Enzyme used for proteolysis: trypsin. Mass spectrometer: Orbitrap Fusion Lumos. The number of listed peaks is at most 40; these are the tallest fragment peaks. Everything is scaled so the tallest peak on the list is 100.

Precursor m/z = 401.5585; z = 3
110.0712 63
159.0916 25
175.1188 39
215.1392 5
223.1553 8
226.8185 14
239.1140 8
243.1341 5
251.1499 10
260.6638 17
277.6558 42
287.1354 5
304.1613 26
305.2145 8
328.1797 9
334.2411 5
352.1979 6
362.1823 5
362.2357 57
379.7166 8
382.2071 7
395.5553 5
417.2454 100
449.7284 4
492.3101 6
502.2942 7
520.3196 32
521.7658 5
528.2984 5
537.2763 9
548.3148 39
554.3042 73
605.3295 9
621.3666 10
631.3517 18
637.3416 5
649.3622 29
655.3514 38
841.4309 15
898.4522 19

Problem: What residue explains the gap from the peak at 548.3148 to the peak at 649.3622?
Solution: The gap is 101.0474, which matches threonine (T), residue mass 101.0477.

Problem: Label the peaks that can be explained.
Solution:
* 175.1188 = y1
* 304.1613 = y2
* 417.2454 = y3
* 554.3042 = y4
* 277.6558 = y4^2+
* 655.3514 = y5
* 328.1797 = y5^2+
* 841.4309 = y6
* 362.2357 = b1
* 548.3148 = b2
* 649.3622 = b3
* 287.1354 = y2-NH3
* 537.2763 = y4-NH3
* 637.3416 = y5-H2O
* 631.3517 = b3-H2O
* 334.2411 = a1
* 520.3196 = a2
* 621.3666 = a3
* 395.5553 = precursor-H2O^3+
* 215.1392 = int(LE-CO)
* 223.1553 = int(HL-CO)
* 239.1140 = int(TH)
* 243.1341 = int(LE)
* 251.1499 = int(HL)
* 352.1979 = int(THL)
* 110.0712 = Imm-H
* 159.0916 = Imm-W
* 305.2145 = intact tag

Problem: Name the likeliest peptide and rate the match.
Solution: {"(tmtpro)-GWTHLER": "99%"}

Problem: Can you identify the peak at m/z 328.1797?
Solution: m/z 328.1797, ion y5^2+, the last 5 residues (THLER), charge 2+.

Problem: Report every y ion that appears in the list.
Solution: y1, y2, y3, y4, y5 and y6.

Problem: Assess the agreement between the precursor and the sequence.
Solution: The theoretical m/z is 401.5582, which gives an error of +0.7 ppm.